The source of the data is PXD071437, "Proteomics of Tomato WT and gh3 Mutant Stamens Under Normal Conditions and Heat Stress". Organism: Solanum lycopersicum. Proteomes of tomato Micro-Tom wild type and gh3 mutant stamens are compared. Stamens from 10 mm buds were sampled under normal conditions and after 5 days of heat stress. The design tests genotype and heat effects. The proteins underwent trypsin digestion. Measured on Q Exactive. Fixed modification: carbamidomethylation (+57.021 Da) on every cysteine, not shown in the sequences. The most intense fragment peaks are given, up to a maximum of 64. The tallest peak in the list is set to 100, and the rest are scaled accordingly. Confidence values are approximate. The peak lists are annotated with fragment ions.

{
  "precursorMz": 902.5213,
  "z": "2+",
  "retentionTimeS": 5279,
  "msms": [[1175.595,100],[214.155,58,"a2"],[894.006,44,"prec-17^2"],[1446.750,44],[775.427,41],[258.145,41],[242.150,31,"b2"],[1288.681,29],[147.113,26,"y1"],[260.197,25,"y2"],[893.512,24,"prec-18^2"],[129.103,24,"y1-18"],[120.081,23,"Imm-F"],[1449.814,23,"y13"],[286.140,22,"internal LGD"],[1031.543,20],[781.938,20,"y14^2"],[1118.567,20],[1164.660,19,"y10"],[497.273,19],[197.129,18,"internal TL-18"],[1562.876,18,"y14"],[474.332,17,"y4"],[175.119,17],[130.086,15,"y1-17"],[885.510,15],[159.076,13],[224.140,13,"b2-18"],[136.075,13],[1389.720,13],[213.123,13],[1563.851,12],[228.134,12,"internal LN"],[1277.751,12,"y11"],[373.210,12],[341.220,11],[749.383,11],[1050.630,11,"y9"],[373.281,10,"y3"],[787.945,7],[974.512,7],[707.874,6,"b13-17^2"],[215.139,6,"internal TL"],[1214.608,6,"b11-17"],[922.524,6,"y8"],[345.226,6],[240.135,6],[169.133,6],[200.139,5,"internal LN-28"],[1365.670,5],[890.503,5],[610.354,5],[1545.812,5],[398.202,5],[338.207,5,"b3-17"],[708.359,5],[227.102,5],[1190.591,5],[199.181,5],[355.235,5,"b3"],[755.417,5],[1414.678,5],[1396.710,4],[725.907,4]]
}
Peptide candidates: {"QILGDLNKDSFVTLLK": "90%"}
Modifications: none
Molecular formula: C82H138N20O25
Error: +7.7 ppm
Explained intensity: 48%
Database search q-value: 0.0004
Observed mass: 1803.028 Da